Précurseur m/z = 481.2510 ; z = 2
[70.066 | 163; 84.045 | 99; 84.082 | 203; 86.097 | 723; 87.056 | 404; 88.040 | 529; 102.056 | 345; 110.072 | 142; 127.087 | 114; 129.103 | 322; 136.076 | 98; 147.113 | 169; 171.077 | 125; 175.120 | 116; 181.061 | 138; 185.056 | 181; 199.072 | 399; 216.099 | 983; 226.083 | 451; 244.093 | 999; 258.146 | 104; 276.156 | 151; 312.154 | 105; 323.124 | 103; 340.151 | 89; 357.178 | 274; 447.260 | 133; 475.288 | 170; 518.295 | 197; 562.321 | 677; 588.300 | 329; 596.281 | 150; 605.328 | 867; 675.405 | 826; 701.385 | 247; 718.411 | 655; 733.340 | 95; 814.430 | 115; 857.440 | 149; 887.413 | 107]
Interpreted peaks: 147.113 is y1+; 276.156 is y2+; 447.260 is y3+; 518.295 is y4+; 605.328 is y5+; 718.411 is y6+; 244.093 is b2+; 357.178 is b3+; 129.103 is y1-H2O+; 258.146 is y2-H2O+; 588.300 is y5-NH3+; 701.385 is y6-NH3+; 226.083 is b2-H2O+; 340.151 is b3-NH3+; 87.056 is a1+; 216.099 is a2+; 84.045 is imm E-H2O; 84.082 is imm K-NH3; 86.097 is imm L/I; 102.056 is imm E
Putative peptide: NELSAK[+43.0058]EK
Est. probability: 0.90
Close rivals: -
Mods: carbamylation on K6; Precursor mass error: -0.2 ppm; Explained intensity: 63%; Measured neutral mass: 960.487 Da; Order not fixed by the main ion series: N1-E2

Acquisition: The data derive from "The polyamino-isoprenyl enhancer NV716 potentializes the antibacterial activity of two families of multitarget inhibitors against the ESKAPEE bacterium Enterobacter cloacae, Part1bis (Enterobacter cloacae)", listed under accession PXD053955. Derived from Enterobacter cloacae. Protein digestion was performed with trypsin. The experiment used Q Exactive Plus as its mass spectrometer. Where isotope peaks gave a fragment's charge, it was converted to its singly charged m/z.